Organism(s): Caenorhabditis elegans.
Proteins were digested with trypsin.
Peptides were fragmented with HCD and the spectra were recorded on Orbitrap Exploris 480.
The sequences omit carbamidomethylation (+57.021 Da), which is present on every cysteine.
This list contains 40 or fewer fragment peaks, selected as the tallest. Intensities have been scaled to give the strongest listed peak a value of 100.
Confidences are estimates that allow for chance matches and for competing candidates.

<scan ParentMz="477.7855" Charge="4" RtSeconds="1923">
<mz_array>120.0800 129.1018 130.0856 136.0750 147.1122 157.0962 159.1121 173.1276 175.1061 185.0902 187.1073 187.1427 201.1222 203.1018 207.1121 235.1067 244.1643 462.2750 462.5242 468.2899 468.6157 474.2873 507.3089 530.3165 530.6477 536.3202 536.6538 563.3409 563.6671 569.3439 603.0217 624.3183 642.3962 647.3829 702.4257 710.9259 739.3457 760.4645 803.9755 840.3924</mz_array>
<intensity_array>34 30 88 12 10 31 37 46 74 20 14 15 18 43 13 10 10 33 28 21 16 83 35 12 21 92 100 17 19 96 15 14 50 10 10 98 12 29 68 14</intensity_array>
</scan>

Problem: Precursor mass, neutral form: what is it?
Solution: With 1.00728 as the proton mass, (m/z − 1.00728) × 4 = 1907.113 Da.

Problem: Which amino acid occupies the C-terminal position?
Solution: Lysine, written K.

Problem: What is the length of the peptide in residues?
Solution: It contains 17 residues.

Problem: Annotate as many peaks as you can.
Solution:
- y1 +K, 147.1122
- y2 +P, 244.1643
- y11^2+, 642.3962
- y12^2+ +H, 710.9259
- y12^3+, 474.2873
- y13^2+ +V, 760.4645
- y13^3+, 507.3089
- y14^2+ +S, 803.9755
- y14^3+, 536.3202
- y15^3+ +V, 569.3439
- y16^3+ +T, 603.0217
- b2 +TT, 203.1018
- y1-18, 129.1018
- y1-17, 130.0856
- b2-18, 185.0902
- a2, 175.1061
- internal VS-28, 159.1121
- internal TV-28, 173.1276
- internal VS, 187.1073
- internal TV, 201.1222
- imm F, 120.0800
- y14^3+ M+1, 536.6538

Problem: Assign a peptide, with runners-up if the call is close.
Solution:
#1 TTVSVHTRPVAFIRVPK (99%)

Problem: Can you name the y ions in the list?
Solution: y1, y2, y11, y12, y13, y14, y15 and y16.

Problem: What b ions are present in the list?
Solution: b2.

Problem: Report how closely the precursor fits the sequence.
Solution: Calculation gives m/z 477.7849, hence an error of +1.3 ppm.